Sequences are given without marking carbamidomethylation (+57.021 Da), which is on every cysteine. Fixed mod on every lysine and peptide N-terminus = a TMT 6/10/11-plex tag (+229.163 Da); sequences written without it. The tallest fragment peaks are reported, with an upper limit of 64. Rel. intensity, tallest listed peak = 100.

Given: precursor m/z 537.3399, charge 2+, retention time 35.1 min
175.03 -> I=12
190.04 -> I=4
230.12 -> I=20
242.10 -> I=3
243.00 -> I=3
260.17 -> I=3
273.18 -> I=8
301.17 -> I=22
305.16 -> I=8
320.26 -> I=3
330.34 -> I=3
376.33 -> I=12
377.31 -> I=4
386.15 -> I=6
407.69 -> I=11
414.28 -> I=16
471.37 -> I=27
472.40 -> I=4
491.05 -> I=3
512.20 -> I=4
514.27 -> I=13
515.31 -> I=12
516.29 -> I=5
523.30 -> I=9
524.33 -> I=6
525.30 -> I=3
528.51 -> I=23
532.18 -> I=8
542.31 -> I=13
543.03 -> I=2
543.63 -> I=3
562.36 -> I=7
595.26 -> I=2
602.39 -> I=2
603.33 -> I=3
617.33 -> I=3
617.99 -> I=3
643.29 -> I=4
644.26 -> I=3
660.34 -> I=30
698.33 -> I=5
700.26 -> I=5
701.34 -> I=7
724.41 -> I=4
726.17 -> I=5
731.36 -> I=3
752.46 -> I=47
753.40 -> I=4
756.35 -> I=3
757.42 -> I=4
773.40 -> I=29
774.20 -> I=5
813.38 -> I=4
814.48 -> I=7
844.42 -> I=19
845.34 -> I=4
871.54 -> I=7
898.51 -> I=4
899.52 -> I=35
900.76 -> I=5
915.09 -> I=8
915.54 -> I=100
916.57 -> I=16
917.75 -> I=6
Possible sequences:
#1 AIGAPLFR | 99%
Monoisotopic mass: 1072.6596 Da
Precursor error: +5.3 ppm
Cleavages seen: 6 of 7
Termini: one end was not made by the enzyme
Residues the ladder does not order: P5-L6
Peak assignments: y1 175.03; a1 273.18; b1 301.17; y2-NH3 305.16; b2 414.28; b3 471.37; b3 isotope 472.40; y4-H2O or a4 514.27; parent-H2O^2 528.51; b4 542.31; y5 603.33; y6-NH3 643.29; y6 660.34; a6 724.41; b6 752.46; b6 isotope 753.40; y7-NH3 756.35; y7 773.40; a7 871.54; b7 899.52

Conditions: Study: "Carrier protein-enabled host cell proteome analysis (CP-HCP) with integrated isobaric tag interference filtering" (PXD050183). Biological source: Escherichia coli. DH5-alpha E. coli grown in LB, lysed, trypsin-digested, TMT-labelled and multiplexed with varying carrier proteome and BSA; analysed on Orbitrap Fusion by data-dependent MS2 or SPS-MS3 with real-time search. The sample: strain: DH5-alpha; material: cell lysate digest; medium: LB broth. The digestion used trypsin. Acquisition details: instrument Orbitrap Fusion, fragmentation CID. Fragment masses are of low resolution, good to about 0.5 m/z.